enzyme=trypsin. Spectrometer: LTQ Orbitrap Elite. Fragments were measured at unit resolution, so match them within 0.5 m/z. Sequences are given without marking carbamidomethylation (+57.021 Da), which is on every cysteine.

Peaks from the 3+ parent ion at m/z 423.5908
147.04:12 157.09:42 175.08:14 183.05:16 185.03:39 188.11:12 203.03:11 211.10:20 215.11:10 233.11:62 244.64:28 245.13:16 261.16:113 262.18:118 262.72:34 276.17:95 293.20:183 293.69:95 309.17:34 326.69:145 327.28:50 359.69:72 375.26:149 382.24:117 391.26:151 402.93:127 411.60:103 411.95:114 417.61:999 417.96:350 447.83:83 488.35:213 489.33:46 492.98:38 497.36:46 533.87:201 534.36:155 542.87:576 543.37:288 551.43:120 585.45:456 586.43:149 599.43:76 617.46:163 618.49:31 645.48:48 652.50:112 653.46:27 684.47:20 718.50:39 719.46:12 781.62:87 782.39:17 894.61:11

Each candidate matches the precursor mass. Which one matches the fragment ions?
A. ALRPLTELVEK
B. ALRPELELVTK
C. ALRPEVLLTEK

Chosen: A (ALRPLTELVEK).

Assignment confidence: secure
Peak identities: 276.17 y2 | 375.26 y3 | 488.35 y4 | 244.64 y4²⁺ | 617.46 y5 | 309.17 y5²⁺ | 718.50 y6 | 359.69 y6²⁺ | 542.87 y9²⁺ | 551.43 b5 | 652.50 b6 | 326.69 b6²⁺ | 781.62 b7 | 391.26 b7²⁺ | 894.61 b8 | 447.83 b8²⁺ | 497.36 b9²⁺ | 533.87 y9-H2O²⁺ | 382.24 b7-H2O²⁺ | 157.09 a2 | 417.61 precursor-H2O³⁺ | 489.33 y4 M+1 | 618.49 y5 M+1 | 653.46 b6 M+1 | 719.46 y6 M+1